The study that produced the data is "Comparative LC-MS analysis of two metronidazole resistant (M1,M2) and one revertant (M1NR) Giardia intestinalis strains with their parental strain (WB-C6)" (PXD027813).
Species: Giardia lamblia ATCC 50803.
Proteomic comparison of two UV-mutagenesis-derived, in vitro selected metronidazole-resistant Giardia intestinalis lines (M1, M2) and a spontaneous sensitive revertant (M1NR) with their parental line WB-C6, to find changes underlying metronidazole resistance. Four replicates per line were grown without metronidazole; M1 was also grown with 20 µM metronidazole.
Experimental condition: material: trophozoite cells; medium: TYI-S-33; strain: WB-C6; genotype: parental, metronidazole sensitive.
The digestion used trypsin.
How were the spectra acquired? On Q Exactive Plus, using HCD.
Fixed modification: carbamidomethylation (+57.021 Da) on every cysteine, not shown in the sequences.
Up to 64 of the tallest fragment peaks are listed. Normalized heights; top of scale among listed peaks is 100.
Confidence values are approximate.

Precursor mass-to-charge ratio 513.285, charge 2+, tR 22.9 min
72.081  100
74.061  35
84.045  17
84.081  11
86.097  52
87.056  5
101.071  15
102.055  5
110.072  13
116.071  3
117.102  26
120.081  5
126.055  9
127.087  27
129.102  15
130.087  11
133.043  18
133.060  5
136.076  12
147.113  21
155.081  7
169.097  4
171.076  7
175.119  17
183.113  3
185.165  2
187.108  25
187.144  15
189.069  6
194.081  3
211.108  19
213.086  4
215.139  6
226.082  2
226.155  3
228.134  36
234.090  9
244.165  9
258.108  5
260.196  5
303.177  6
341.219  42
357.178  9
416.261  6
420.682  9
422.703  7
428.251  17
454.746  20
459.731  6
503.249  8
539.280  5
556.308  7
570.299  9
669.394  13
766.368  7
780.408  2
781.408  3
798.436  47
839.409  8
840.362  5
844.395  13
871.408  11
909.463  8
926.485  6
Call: VQEIQSPPK (high)
Mods: none
Formula: C45H76N12O15
Intensity explained: 57%
Protein's organism: Giardia intestinalis
Observed mass: 1024.555 Da
Order not shown by the fragments: none
Explained peaks:
m/z 72.08: V immonium
m/z 84.05: E-H2O immonium
m/z 84.08: K-NH3 immonium
m/z 86.10: L/I immonium
m/z 101.07: Q immonium
m/z 102.06: E immonium
m/z 129.10: y1-H2O
m/z 130.09: y1-NH3
m/z 147.11: y1
m/z 211.11: b2-NH3
m/z 226.16: y2-H2O
m/z 228.13: b2
m/z 244.17: y2
m/z 258.11: internal-QE
m/z 341.22: y3
m/z 357.18: b3
m/z 428.25: y4
m/z 454.75: y8-H2O++
m/z 539.28: y5-NH3
m/z 556.31: y5
m/z 669.39: y6
m/z 781.41: y7-NH3
m/z 798.44: y7
m/z 909.46: y8-NH3
m/z 926.49: y8